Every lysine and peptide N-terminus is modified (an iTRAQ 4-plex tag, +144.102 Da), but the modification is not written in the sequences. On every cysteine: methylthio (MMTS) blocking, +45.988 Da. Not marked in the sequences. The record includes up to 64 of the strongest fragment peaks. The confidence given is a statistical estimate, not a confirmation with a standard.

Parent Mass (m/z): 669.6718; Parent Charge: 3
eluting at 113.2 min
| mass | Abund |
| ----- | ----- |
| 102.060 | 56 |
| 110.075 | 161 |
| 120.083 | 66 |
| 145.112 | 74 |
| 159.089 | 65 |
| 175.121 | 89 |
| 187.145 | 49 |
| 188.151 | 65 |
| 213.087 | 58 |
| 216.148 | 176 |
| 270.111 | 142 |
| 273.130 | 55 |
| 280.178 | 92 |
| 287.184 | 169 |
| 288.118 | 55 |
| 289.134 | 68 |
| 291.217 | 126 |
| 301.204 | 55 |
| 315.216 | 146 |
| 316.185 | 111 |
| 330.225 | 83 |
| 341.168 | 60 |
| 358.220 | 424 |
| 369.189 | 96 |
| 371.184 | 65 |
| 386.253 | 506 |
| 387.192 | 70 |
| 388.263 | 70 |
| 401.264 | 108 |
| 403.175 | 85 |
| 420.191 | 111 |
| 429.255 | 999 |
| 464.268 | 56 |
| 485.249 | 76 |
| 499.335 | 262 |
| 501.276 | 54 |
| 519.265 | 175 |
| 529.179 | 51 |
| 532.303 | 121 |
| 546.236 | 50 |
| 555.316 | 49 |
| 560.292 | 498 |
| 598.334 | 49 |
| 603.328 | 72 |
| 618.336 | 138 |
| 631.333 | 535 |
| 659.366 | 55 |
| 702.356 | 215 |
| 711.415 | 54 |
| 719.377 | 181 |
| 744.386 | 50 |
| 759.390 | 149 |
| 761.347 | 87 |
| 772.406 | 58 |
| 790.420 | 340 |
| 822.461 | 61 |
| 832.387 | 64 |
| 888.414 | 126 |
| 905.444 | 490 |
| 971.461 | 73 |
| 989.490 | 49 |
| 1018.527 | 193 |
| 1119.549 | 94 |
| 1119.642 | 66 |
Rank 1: AAAAMAAGETLDATVVNMR (0.99)
Modified residues: only the fixed ones
Elemental formula: C80[13C]3H143N24[15N]O28S2
Monoisotopic mass: 2006.0047 Da
Share of listed intensity explained: 62%
Bond coverage: 14 of 18
Observed mass: 2005.994 Da
Order not fixed by the main ion series: A7-G8, E9-T10, V16-M18
Labelled peaks: {"429.255": "b4", "631.333": "b6", "560.292": "b5", "905.444": "y8", "358.220": "b3", "790.420": "y7", "702.356": "y6-17", "1018.527": "y9", "719.377": "y6", "216.148": "b1", "519.265": "y4", "287.184": "b2", "759.390": "b8", "618.336": "y5", "888.414": "y8-17", "532.303": "a5", "401.264": "a4", "175.121": "y1", "403.175": "y3-17", "330.225": "a3", "971.461": "b10-18", "289.134": "y2-17", "188.151": "a1", "772.406": "y7-18", "288.118": "int. GET", "989.490": "b10"}

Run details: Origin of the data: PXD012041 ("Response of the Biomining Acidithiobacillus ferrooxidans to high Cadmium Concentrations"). Species sampled: Acidithiobacillus ferrooxidans ATCC 53993. Sample details: strain: ATCC 53993; material: cells; itraq mix: control (114), adapted to 100 mM CdSO4 (115), 60 min shock in 75 mM CdSO4 (116). The sample was digested using trypsin. The data come from TripleTOF 5600.